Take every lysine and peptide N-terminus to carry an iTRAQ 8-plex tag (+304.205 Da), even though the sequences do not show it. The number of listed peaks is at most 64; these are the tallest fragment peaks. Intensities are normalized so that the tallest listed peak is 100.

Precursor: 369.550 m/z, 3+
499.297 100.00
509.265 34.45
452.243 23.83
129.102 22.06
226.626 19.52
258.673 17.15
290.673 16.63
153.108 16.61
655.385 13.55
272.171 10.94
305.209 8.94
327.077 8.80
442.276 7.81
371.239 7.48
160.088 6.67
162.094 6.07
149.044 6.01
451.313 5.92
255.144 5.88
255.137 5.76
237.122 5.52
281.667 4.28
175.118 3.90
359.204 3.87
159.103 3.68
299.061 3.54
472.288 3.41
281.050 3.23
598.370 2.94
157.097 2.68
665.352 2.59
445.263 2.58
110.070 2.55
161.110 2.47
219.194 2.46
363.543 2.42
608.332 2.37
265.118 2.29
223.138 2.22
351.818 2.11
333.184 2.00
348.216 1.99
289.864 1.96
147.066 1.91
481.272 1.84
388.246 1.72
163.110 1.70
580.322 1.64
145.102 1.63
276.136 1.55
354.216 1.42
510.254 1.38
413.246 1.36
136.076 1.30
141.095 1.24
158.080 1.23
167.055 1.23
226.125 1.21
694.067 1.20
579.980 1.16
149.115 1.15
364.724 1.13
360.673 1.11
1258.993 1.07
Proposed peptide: M[+15.9949]GVGAVPR
Reliability: good
Next best: nothing close
PTMs: oxidation on M1; Calculated monoisotopic mass: 1105.6221 Da; Explained intensity: 58%; Protein match: Transmembrane protein (PTTT1_LOCUS33271, A0A8J9SB09); Position in protein: 145-152; Measured neutral mass: 1105.628 Da; Order not fixed by the main ion series: none
Ions assigned: 175.118 y1 +R, 272.171 y2 +P, 371.239 y3 +V, 442.276 y4 +A, 499.297 y5 +G, 598.370 y6 +V, 655.385 y7 +G, 452.243 b1 +M[+15.9949], 509.265 b2 +G, 608.332 b3 +V, 665.352 b4 +G, 255.144 y2-17, 354.216 y3-17, 481.272 a2, 348.216 p-64^3, 363.543 p-18^3, 129.102 int. GV-28, 157.097 int. GV, 305.209 tag ion

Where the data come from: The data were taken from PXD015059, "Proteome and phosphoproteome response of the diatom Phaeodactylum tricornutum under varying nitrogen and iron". The sample derives from Phaeodactylum tricornutum. Recorded for this sample: material: cells. Digestion protease: trypsin. Mass spectrometer: LTQ Orbitrap Velos.